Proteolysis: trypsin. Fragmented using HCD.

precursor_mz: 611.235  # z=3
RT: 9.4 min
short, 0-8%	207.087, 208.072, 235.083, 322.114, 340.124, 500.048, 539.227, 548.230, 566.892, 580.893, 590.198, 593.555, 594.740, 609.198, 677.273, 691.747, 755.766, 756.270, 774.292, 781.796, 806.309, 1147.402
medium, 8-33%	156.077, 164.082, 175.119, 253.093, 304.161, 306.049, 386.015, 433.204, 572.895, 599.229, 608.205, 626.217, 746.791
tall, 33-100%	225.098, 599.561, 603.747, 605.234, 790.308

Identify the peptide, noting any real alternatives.
N(deam)HSGNDERDEEDEER - probable

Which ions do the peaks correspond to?
790.31 -> y13++, 603.75 -> y9++, 605.23 -> prec-H2O+++, 225.10 -> a2, 746.79 -> y12++, 304.16 -> y2, 572.90 -> y14+++, 433.20 -> y3, 608.21 -> b6-H2O, 175.12 -> y1, 626.22 -> b6, 253.09 -> b2, 781.80 -> y13-NH3++, 340.12 -> b3, 539.23 -> y8++, 235.08 -> b2-H2O, 322.11 -> b3-H2O, 594.74 -> y9-H2O++, 677.27 -> y5, 756.27 -> b13-H2O++ isotope, 806.31 -> y6, 548.23 -> y4, 755.77 -> b13-H2O++